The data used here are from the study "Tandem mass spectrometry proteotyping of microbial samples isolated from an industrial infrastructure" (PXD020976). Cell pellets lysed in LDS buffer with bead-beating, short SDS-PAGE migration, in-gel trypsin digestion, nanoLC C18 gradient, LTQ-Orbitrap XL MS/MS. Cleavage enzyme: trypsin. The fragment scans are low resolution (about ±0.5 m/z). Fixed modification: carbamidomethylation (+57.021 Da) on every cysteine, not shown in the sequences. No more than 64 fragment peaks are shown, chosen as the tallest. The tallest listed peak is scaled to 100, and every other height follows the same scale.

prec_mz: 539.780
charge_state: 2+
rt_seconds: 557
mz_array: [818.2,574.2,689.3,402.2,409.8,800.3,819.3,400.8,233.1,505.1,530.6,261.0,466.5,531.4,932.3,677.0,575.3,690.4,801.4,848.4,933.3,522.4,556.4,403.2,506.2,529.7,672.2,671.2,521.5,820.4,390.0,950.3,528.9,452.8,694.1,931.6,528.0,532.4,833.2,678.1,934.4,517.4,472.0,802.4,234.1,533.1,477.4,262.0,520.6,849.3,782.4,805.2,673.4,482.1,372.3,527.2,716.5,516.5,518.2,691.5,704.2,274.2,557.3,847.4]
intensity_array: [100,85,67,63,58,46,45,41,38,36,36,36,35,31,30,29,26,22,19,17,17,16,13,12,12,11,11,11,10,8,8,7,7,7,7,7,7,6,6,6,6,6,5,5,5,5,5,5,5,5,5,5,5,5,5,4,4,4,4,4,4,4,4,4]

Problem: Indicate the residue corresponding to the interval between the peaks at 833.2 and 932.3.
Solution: The gap is 99.1, which matches valine (V), residue mass 99.1.

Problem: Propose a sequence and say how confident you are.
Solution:
1. FLEDGDRVK - 0.99

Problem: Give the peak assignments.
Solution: [(233.1, "a2"), (261.0, "b2"), (390.0, "b3"), (402.2, "y3"), (403.2, "y3 iso1"), (409.8, "y7++"), (466.5, "y8++ or b8++"), (505.1, "b4"), (506.2, "b4 iso1"), (530.6, "precursor-H2O++"), (574.2, "y5"), (575.3, "y5 iso1"), (671.2, "y6-H2O"), (672.2, "y6-NH3"), (673.4, "y6-NH3 iso1"), (677.0, "b6"), (678.1, "b6 iso1"), (689.3, "y6"), (690.4, "y6 iso1"), (805.2, "a7"), (818.2, "y7"), (819.3, "y7 iso1"), (833.2, "b7"), (932.3, "b8"), (933.3, "b8 iso1")]

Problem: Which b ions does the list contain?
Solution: b2, b3, b4, b6, b7 and b8.

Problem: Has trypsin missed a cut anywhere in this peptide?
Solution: Number missed: 1, directly after R7.